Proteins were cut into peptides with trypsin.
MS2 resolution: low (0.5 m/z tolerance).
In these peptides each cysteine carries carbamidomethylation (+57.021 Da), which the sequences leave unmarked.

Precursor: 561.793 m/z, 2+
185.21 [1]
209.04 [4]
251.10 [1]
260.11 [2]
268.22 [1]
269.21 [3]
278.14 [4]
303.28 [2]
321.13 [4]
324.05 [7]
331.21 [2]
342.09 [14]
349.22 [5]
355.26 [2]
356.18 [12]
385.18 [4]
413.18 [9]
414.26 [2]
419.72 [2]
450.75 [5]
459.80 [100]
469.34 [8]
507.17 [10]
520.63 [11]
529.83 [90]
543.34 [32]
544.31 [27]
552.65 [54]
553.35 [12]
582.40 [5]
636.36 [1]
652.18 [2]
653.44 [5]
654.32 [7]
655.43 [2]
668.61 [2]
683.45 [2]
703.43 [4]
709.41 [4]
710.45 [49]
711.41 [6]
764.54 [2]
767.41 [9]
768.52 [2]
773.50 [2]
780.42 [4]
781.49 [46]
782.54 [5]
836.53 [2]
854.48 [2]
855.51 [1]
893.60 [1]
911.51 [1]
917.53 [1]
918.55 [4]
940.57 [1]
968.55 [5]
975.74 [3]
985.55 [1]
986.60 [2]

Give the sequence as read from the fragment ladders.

The neutral mass of the precursor (m/z 561.793, 2+) is 1121.571 Da.

The y series is read from the C-terminus and starts from water plus a proton (19.018):
y(n) 269.21: +250.19 = a mass that would fit H + L/I, or S + Y
y(n) 356.18: +86.97 = S
y(n) 469.34: +113.16 = L/I
y(n) 582.40: +113.06 = L/I
y(n) 653.44: +71.04 = A
y(n) 710.45: +57.01 = G
y(n) 781.49: +71.04 = A
y(n) 918.55: +137.06 = H
Intact peptide (MH+) less the final y ion: 204.03 = a mass that would fit F + G, or G + M(+15.99)

b ladder, read from the N-terminal end, beginning with a proton (1.007):
b(n) 342.09: +341.08 = residues not identified by this step
b(n) 413.18: +71.09 = A
b(n) 654.32: +241.14 = a mass that would fit K/Q + L/I
b(n) 767.41: +113.09 = L/I
b(n) 854.48: +87.07 = S
b(n) 911.51: +57.03 = G
b(n) 968.55: +57.04 = G
The gap from the last b ion to the whole peptide (MH+, less water) is 136.02, which corresponds to residues not identified by this step

So far the sequence reads [204.03]HAGALLSGG[136.02], with masses in place of the unread parts. L stands for leucine or isoleucine, which have the same mass.

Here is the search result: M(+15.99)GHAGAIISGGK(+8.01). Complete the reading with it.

- M(+15.99)G: calculated 204.057, observed 204.03
- K(+8.01): calculated 136.109, observed 136.02
Total: 1121.574 Da calculated, 1121.571 Da from the precursor.

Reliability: 99%
Ion assignments: 269.21 = y3, 356.18 = y4, 469.34 = y5, 582.40 = y6, 653.44 = y7, 710.45 = y8, 781.49 = y9, 918.55 = y10, 459.80 = y10(2+), 342.09 = b3, 413.18 = b4, 654.32 = b7, 767.41 = b8, 854.48 = b9, 911.51 = b10, 968.55 = b11, 450.75 = y10-H2O(2+), 324.05 = b3-H2O, 836.53 = b9-H2O, 385.18 = a4, 552.65 = precursor-H2O(2+), 414.26 = b4 M+1, 655.43 = b7 M+1, 711.41 = y8 M+1, 768.52 = b8 M+1, 782.54 = y9 M+1, 855.51 = b9 M+1